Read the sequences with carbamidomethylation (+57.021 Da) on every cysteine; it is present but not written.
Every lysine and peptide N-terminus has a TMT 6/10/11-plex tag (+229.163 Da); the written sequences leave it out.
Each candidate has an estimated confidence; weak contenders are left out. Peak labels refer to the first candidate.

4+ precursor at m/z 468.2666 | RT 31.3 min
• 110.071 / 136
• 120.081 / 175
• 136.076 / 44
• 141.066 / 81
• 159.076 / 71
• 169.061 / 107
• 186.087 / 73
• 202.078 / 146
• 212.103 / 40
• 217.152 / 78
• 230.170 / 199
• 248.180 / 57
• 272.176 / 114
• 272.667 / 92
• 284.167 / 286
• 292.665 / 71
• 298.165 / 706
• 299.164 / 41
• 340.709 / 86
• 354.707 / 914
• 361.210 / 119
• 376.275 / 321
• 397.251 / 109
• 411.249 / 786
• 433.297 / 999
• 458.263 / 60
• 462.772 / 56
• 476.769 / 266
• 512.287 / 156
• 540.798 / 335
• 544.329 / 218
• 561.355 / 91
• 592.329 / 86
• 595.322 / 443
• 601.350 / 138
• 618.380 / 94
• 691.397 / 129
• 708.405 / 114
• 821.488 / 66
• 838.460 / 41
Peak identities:
110.07	immonium H
141.07	internal-TG-H2O
159.08	internal-TG
186.09	internal-GQ
217.15	y(2)^2
230.17	tag ion
272.67	y(3)-NH3^2
298.17	b(3)^2
354.71	b(4)^2
361.21	b(1)
376.28	y(1)
411.25	b(5)^2
433.30	y(2)
458.26	b(2)
476.77	b(6)^2
512.29	b(7)^2
540.80	b(8)^2
544.33	y(3)-NH3
561.36	y(3)
592.33	internal-PHLLM
595.32	b(3)
601.35	y(4)-NH3
618.38	y(4)
708.41	b(4)
821.49	b(5)
Shortlist: {"MPHLLMAGATGQGK": "99%"}
Molecular formula: C76[13C]8H142N20[15N]2O21S2
Calculated mass: 1869.0370 Da
Matched intensity: 82%
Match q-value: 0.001

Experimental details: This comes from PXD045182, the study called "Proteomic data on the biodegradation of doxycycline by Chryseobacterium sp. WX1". The sample derives from Chryseobacterium sp. P567. Experimental condition: strain: WX1; material: cells; time: 24 h; medium: doxycycline degradation medium. The proteins were cleaved with trypsin. MS instrument: Orbitrap Exploris 480 | fragmentation: HCD.